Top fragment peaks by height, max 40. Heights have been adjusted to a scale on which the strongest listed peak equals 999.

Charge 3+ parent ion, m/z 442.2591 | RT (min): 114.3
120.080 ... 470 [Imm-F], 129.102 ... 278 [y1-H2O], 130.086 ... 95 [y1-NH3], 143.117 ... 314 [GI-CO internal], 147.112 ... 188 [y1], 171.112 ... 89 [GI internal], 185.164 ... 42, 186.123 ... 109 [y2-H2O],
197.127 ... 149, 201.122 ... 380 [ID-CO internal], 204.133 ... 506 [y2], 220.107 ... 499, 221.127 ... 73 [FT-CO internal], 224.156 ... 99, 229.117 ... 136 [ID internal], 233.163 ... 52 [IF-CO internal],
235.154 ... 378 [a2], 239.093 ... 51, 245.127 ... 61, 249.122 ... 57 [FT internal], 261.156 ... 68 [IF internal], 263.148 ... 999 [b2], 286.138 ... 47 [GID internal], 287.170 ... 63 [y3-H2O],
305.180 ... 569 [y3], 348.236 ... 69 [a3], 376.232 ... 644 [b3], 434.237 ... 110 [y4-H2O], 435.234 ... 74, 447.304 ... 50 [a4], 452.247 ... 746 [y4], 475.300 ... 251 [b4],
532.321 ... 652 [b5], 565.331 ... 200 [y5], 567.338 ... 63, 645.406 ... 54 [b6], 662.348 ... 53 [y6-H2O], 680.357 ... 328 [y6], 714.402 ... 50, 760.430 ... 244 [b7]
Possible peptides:
* [+26.0157]-VHLVGIDIFTGK (85%)
* other (15%)
Calculated monoisotopic mass: 1323.7551 Da
Matched intensity: 88%
Bonds covered: 10 of 11
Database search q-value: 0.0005
Observed mass: 1323.755 Da
Order not fixed by the main ion series: V1-H2

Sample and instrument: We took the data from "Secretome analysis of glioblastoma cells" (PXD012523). The material is from Homo sapiens. Sample details: strain: LN308 glioblastoma cell line; material: conditioned medium (secretome); medium: serum-free DMEM; extract: ethanol-precipitated proteins, tryptic digest. The digest was prepared with trypsin. Which instrument and fragmentation? Q Exactive and HCD.